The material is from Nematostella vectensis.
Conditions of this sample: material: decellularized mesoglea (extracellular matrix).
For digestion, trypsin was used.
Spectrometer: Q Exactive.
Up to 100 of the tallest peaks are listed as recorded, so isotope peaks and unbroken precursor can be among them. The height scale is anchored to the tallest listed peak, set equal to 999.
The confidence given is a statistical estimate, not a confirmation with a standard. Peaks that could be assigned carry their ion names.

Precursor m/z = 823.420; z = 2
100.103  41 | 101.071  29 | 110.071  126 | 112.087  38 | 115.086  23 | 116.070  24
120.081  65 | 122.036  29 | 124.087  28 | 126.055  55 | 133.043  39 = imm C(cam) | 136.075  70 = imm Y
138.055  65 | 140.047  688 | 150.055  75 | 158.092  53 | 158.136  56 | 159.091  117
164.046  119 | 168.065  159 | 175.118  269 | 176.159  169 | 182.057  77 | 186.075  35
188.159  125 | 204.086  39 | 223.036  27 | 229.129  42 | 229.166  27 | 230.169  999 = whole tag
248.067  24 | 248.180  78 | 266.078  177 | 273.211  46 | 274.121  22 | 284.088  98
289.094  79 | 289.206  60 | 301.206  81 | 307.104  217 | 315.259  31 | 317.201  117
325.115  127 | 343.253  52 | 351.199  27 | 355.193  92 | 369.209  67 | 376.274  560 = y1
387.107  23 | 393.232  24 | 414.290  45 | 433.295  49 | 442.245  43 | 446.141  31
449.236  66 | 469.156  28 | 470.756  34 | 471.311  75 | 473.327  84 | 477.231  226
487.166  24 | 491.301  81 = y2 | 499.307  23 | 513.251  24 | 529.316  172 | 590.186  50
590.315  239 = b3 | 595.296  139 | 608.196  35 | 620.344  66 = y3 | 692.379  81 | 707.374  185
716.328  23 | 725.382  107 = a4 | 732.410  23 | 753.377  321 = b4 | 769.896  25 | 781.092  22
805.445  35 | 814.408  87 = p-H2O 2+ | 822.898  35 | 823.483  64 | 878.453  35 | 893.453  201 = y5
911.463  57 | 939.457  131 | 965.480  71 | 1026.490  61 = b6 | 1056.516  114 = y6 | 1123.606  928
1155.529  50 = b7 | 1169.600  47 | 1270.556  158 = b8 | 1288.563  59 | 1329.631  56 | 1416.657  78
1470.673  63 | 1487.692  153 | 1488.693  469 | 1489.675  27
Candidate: (tmt)-VNM(ox)YLC(cam)Q(deam)DK(tmt), very strong
Calculated mass: 1644.8257 Da; Matched intensity: 29%; Backbone bonds with an ion: 5 of 8; Protein match: Intraflagellar transport protein 81 homolog (NEMVEDRAFT_v1g174414, A7SUB4); Measured neutral mass: 1644.825 Da